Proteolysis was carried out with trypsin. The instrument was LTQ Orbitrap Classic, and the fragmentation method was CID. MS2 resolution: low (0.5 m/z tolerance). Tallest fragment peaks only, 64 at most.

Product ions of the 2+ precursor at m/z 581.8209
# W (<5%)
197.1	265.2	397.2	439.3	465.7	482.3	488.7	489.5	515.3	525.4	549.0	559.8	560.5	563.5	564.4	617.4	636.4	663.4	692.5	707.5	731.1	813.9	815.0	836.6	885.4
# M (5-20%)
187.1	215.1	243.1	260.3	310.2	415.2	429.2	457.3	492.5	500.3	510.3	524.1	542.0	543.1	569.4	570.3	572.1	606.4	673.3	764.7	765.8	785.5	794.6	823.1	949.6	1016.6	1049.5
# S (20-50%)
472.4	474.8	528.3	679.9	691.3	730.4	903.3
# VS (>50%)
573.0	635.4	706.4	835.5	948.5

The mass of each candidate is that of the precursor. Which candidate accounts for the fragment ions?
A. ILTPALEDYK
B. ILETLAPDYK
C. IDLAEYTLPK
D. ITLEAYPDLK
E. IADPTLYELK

D, ITLEAYPDLK. b and y ions with a match: 5 for A, 7 for B, 4 for C, 15 for D and 7 for E.

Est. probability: 99%
Peak annotations:
948.5	y8
635.4	y5
706.4	y6
835.5	y7
573.0	precursor-H2O^2
472.4	y4
474.8	y8^2
691.3	b6
528.3	b5
457.3	b4
673.3	b6-H2O
260.3	y2
215.1	b2
510.3	b5-H2O
310.2	b3-H2O
1016.6	b9
1049.5	y9
949.6	y8 13C
500.3	a5
187.1	a2
429.2	a4
525.4	y9^2
197.1	b2-H2O
836.6	y7 13C
439.3	b4-H2O
707.5	y6 13C
636.4	y5 13C
663.4	a6
617.4	y5-H2O
692.5	b6 13C